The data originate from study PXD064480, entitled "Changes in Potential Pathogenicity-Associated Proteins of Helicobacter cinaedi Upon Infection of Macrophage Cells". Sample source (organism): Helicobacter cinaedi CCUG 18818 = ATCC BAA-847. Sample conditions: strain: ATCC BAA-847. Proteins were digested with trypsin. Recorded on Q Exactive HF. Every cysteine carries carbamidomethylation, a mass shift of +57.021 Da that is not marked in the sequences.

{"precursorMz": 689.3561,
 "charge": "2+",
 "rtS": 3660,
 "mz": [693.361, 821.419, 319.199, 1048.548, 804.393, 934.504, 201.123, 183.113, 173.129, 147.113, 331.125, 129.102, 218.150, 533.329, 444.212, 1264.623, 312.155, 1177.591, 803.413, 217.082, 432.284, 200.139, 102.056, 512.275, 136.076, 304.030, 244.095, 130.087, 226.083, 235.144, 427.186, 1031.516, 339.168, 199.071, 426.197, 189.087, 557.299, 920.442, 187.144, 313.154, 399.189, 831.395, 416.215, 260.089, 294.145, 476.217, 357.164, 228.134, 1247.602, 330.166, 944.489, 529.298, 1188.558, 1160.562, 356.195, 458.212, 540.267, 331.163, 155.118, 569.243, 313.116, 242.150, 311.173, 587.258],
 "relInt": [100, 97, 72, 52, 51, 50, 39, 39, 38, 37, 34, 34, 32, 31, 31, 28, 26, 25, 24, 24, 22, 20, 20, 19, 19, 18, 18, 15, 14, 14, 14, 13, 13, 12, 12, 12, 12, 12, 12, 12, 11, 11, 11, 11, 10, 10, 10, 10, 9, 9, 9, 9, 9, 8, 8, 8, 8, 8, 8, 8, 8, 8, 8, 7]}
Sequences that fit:
1. LSENLQCTITAK: 0.99
Calculated mass: 1376.6970 Da
Error: +0.5 ppm
Intensity explained: 83%
Neutral mass: 1376.698 Da
Stretches of unproven order: none
Fragment annotation: immonium E = 102.056, y1-H2O = 129.102, y1-NH3 = 130.087, y1 = 147.113, a2 = 173.129, b2-H2O = 183.113, int(SE-CO) = 189.087, int(SE-H2O) = 199.071, y2-H2O = 200.139, b2 = 201.123, int(SE) = 217.082, y2 = 218.150, int(EN-H2O) = 226.083, int(NL) = 228.134, int(LQ) = 242.150, int(EN) = 244.095, b3-H2O = 312.155, int(SEN-H2O) = 313.116, y3 = 319.199, b3 = 330.166, int(SEN) = 331.125, int(NLQ) = 356.195, a4 = 416.215, b4-H2O = 426.197, b4-NH3 = 427.186, y4 = 432.284, b4 = 444.212, int(CTIT) = 476.217, a5 = 529.298, y5 = 533.329, b5-NH3 = 540.267, b5 = 557.299, y6 = 693.361, y7-H2O = 803.413, y7-NH3 = 804.393, y7 = 821.419, y8 = 934.504, y9-NH3 = 1031.516, y9 = 1048.548, b10 = 1160.562, y10 = 1177.591, y11-NH3 = 1247.602, y11 = 1264.623